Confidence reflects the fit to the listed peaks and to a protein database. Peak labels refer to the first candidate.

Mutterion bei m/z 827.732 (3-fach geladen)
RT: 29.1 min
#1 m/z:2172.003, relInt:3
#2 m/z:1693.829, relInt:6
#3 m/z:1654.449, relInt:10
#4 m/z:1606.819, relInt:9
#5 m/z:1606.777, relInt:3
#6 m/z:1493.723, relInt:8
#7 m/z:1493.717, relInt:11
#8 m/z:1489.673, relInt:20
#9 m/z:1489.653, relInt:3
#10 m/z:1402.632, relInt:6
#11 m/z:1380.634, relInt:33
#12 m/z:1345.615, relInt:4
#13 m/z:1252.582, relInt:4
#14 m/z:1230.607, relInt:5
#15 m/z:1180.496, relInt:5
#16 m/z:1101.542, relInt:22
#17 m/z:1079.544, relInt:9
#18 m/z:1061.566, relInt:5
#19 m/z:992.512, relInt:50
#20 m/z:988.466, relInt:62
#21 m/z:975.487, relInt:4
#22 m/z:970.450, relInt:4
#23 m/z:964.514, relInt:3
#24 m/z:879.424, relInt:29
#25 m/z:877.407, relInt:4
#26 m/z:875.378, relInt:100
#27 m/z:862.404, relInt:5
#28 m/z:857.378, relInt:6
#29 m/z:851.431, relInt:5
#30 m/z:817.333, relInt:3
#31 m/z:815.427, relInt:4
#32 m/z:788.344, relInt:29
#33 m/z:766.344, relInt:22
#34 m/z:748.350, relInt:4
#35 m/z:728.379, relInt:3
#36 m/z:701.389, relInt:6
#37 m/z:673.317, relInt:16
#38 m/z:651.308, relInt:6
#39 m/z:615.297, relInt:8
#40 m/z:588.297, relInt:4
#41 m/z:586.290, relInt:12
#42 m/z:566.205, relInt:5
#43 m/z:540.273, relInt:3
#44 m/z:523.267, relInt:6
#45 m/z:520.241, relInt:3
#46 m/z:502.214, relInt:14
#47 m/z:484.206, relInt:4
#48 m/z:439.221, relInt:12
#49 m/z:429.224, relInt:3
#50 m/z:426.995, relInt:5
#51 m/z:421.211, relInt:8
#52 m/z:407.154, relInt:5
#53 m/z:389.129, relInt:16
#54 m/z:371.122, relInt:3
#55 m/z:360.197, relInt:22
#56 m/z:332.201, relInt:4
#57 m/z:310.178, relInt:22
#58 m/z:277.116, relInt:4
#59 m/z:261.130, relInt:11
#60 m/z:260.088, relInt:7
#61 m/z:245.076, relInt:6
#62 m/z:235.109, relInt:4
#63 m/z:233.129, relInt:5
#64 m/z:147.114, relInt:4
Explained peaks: y1 = 147.11, y2 = 310.18, y3 = 439.22, y4 = 586.29, y5 = 673.32, y6 = 788.34, y7 = 875.38, y8 = 988.47, y9 = 1101.54, y10 = 1230.61, y11 = 1345.62, y12 = 1402.63, y13 = 1489.67, b2 = 261.13, b3 = 360.20, b4 = 523.27, b5 = 651.31, b6 = 766.34, b7 = 879.42, b8 = 992.51, b9 = 1079.54, b12 = 1380.63, b13 = 1493.72, b14 = 1606.82, b15 = 1693.83, b19 = 2172.00, y3-18 = 421.21, y7-18 = 857.38, y8-18 = 970.45, b7-64 = 815.43, b7-17 = 862.40, b8-17 = 975.49, a2 = 233.13, a3 = 332.20, a7 = 851.43, a8 = 964.51, int. SF = 235.11, int. DE = 245.08, int. SGD = 260.09, int. SGDE = 389.13, int. YQD = 407.15, int. YQDL = 520.24
Match: M(+15.99)LVYQDLISGDELLSDSFEYK
Posterior probability: 0.99
Chemical formula: C111H169N23O39S
Calculated monoisotopic mass: 2480.1669 Da
Share of listed intensity explained: 85%
Stretches of unproven order: M1-L2

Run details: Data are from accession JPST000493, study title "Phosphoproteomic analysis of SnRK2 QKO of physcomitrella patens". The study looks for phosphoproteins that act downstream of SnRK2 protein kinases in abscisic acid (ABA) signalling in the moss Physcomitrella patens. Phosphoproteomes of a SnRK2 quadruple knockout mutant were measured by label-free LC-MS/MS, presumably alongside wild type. Recorded for this sample: organism: Physcomitrella patens. Cleavage enzyme: trypsin. The spectra were recorded on TripleTOF 5600.